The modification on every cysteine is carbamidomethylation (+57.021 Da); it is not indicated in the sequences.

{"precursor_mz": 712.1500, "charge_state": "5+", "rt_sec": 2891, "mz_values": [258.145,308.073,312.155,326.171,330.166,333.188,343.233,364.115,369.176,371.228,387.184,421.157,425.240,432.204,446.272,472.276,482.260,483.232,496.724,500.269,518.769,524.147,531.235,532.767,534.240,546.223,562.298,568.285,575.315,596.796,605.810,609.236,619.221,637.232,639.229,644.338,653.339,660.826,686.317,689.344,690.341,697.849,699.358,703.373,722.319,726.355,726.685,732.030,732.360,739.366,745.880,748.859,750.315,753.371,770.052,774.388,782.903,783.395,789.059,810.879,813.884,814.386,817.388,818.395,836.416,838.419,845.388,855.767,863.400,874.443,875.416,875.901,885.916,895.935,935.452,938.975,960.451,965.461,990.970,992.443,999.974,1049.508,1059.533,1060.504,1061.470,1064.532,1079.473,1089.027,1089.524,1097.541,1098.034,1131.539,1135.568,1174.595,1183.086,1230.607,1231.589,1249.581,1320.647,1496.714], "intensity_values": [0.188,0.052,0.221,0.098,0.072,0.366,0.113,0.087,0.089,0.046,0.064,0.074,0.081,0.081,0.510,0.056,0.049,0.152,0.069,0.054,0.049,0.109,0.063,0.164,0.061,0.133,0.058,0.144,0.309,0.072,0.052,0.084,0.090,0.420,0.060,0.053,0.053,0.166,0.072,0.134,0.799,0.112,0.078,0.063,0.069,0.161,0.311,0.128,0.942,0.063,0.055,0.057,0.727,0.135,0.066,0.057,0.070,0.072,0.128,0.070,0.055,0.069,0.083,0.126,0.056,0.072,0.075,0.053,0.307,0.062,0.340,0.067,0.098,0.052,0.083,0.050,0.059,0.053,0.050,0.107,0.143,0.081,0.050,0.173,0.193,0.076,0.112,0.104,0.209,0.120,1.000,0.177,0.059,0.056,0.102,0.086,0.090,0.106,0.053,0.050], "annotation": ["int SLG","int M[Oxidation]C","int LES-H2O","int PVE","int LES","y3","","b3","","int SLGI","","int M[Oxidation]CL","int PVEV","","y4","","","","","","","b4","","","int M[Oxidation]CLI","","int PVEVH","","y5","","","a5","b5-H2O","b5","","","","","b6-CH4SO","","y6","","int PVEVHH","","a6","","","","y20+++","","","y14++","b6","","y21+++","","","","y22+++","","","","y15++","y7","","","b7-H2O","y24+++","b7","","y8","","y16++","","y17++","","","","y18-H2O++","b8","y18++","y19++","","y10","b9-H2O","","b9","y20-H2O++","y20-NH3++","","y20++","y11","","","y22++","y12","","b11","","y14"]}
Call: SEM[Oxidation]CLILESLGIPVEVHHHEVAGQGQN[Deamidated]EIGTR (near certain, 99%)
Mods: oxidation on M3 and deamidation on N27; Elemental formula: C150H242N44O52S2; Precursor mass error: +1.4 ppm; Explained intensity: 70%; Cleavages seen: 25 of 31; Taxon: Cupriavidus necator; Precursor neutral mass: 3555.714 Da

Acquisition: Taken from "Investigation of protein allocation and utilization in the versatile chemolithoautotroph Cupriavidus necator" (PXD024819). The sample was prepared from Cupriavidus necator H16. Recorded for this sample: strain: H16 (DSM 428); genome: GCA_000009285.2; material: whole cells; setting: chemostat steady state; medium: minimal medium, ammonium limitation (fructose carbon source); dilution rate: 0.20 per hour. Peptides were produced with trypsin as the protease. Instrument: Q Exactive HF, HCD.